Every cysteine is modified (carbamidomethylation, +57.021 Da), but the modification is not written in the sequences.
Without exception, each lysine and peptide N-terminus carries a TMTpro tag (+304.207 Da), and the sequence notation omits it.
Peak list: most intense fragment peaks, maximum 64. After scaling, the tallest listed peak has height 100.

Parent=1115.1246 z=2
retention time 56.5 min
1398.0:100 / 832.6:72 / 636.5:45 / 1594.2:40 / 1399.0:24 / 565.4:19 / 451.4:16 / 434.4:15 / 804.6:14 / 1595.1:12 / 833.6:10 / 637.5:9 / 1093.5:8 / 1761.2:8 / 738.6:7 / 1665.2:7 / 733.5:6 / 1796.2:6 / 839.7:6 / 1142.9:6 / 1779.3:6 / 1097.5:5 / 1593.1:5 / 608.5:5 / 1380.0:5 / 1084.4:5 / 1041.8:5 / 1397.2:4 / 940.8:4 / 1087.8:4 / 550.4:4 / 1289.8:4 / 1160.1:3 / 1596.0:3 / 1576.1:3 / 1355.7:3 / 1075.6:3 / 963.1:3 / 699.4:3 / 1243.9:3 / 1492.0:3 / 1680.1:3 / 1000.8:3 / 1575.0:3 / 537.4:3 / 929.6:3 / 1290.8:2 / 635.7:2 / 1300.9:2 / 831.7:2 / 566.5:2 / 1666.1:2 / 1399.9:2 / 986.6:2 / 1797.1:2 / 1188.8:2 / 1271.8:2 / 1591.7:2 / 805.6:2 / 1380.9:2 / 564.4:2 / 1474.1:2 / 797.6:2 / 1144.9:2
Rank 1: EMAPVPGTTTTTTSVK
Estimated confidence: confident
PTMs: only the fixed ones
Theoretical neutral mass: 2228.2219 Da
Precursor error: +5.7 ppm
Backbone bonds with an ion: 15 of 15
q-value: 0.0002
Stretches of unproven order: none
Identified fragments: b1 = 434.4, y1 = 451.4, a2 = 537.4, y2 = 550.4, b2 = 565.4, b2 isotope = 566.5, a3 = 608.5, b3 = 636.5, b4 = 733.5, y4 = 738.6, a5 = 804.6, b5 = 832.6, b5 isotope = 833.6, y5 = 839.7, b6 = 929.6, y6 = 940.8, b7 = 986.6, y7 = 1041.8, b8 = 1087.8, y8 = 1142.9, b9 = 1188.8, y9 = 1243.9, b10-H2O = 1271.8, b10 = 1289.8, b10 isotope = 1290.8, y10 = 1300.9, y11-H2O = 1380.0, y11 = 1398.0, y11 isotope = 1399.0, b12-H2O = 1474.1, b12 = 1492.0, b13-H2O = 1575.0, y13-H2O = 1576.1, b13 = 1593.1, y13 = 1594.2, y13 isotope = 1595.1, y14 = 1665.2, y14 isotope = 1666.1, b14 = 1680.1, b15-H2O = 1761.2, y15 = 1796.2, y15 isotope = 1797.1

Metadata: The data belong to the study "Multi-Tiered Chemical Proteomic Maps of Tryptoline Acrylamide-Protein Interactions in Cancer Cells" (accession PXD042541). The sample was sourced from Homo sapiens. The study maps protein targets of stereochemically defined, alkyne-tagged tryptoline acrylamide electrophiles (stereoprobes) in human cancer cells. It combines protein-directed and cysteine-directed activity-based protein profiling of compound-treated cells. Each run appears to combine several compound treatments in one multiplexed sample. The peptides come from proteins digested with trypsin. How were the ions fragmented? By CID. MS2 resolution: low (0.5 m/z tolerance).